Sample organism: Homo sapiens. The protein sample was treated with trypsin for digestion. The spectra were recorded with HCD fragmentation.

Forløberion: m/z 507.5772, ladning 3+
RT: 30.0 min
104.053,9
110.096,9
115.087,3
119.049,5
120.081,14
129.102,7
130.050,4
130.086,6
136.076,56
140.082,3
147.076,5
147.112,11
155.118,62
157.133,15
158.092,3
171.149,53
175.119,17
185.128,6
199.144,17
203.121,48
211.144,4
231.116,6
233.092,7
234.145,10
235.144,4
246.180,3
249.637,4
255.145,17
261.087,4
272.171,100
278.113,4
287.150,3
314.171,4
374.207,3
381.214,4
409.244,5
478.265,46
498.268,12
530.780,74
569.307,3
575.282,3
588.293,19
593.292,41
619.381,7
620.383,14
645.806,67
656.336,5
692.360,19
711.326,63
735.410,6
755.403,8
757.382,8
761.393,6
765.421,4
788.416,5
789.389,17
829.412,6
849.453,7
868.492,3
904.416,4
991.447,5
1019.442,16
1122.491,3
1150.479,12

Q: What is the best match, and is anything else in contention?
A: VMDDFRTSAPEPR [99%]

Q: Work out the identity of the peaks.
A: imm. M = 104.053, imm. F = 120.081, y1-17 = 158.092, y1 = 175.119, a2 = 203.121, b2 = 231.116, y4(2+) = 249.637, y2-17 = 255.145, y2 = 272.171, y4 = 498.268, y9(2+) = 530.780, y5 = 569.307, y10(2+) = 588.293, y11(2+) = 645.806, y6 = 656.336, y12(2+) = 711.326, y7 = 757.382